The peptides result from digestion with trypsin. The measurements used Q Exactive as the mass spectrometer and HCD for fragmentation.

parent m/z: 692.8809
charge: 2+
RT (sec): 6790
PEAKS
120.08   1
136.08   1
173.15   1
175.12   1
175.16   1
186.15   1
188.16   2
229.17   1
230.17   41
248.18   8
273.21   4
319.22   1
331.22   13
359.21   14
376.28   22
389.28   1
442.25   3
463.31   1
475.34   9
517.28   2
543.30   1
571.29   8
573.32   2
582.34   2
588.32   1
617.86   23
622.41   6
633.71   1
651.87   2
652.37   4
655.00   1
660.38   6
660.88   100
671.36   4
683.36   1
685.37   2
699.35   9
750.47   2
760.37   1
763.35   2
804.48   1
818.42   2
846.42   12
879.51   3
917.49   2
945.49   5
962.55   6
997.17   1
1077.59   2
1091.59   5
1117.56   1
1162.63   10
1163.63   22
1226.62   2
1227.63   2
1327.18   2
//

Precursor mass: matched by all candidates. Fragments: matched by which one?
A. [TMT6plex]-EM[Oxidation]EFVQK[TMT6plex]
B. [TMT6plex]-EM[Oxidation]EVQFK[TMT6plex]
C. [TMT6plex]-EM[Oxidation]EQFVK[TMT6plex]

C, [TMT6plex]-EM[Oxidation]EQFVK[TMT6plex].

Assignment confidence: 0.99
Matched peaks:
m/z 120.08: F immonium
m/z 230.17: whole tag
m/z 331.22: a1
m/z 359.21: b1
m/z 376.28: y1
m/z 442.25: b2-64
m/z 475.34: y2
m/z 571.29: b3-64
m/z 622.41: y3
m/z 660.88: prec-64(2+)
m/z 699.35: b4-64
m/z 750.47: y4
m/z 763.35: b4
m/z 846.42: b5-64
m/z 879.51: y5
m/z 945.49: b6-64
m/z 962.55: y6-64